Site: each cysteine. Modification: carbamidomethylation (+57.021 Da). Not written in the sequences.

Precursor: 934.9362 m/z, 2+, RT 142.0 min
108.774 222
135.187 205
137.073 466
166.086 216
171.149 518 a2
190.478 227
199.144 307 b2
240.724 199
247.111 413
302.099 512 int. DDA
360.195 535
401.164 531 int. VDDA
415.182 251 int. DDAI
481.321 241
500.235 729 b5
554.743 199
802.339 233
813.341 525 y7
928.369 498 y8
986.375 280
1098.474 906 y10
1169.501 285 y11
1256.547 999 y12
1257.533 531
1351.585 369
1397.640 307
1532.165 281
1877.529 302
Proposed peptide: VVDDAISAGIDGYDAEMK
How sure: 0.90
Calculated mass: 1867.8510 Da; Bonds covered: 7 of 17; Precursor neutral mass: 1867.858 Da

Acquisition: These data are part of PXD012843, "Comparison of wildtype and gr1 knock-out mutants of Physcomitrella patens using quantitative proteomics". Biological source: Physcomitrium patens. The sample: material: protonema; treatment: low light; mixed genotypes: wild type background (plastid roGFP2 sensor line) and gr1 knockout. Digestion enzyme: trypsin. The instrument in this experiment was Q Exactive; ions were fragmented by HCD.